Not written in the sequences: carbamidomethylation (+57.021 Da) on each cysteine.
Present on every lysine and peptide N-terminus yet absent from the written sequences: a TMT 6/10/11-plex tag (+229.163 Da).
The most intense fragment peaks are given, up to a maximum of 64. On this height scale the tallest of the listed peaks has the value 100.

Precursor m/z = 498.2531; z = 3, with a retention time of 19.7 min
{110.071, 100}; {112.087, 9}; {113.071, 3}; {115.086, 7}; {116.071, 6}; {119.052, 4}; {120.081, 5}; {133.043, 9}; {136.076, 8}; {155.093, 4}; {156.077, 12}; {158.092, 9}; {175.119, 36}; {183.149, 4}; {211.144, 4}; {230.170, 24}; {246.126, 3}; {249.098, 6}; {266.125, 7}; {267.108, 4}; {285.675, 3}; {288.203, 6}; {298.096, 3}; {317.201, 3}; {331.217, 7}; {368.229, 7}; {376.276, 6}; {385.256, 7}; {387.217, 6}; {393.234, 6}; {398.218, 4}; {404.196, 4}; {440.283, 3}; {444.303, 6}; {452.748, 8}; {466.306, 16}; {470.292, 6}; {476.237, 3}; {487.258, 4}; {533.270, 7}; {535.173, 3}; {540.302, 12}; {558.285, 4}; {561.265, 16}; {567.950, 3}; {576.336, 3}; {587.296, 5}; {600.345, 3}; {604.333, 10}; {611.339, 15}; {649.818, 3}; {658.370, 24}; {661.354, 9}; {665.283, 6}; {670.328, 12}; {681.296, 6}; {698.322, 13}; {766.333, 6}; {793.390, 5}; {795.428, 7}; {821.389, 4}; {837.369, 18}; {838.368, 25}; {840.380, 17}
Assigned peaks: 110.071 [imm. H] | 112.087 [imm. R-NH3] | 133.043 [imm. C(cam)] | 158.092 [y(1)-NH3] | 175.119 [y(1)] | 230.170 [cleaved tag] | 288.203 [y(2)] | 368.229 [y(3)-NH3] | 385.256 [y(3)] | 398.218 [y(6)++] | 533.270 [a(3)] | 561.265 [b(3)] | 658.370 [y(5)] | 670.328 [a(4)] | 681.296 [b(4)-NH3] | 698.322 [b(4)] | 795.428 [y(6)]
Call: CGNHHCIPLR - 99%
PTMs: only the fixed ones
Molecular formula: C59[13C]4H102N21[15N]O16S2
Calculated monoisotopic mass: 1491.7390 Da
Precursor error: -1.0 ppm
Bonds covered: 6 of 9
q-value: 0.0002
From protein: Low-density lipoprotein receptor-related protein 2 (Lrp2, A2ARV4)
Position in protein: 3729-3738
Measured neutral mass: 1491.737 Da

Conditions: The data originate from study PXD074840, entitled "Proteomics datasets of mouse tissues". The sample material stems from Mus musculus. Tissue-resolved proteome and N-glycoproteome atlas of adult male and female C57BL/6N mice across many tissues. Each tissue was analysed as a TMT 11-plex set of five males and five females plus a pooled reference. Sample details: strain: C57BL/6N; sex: male and female mixed in TMT set. The protein sample was treated with trypsin for digestion. Tandem mass spectra were obtained on Orbitrap Exploris 240 by means of HCD fragmentation.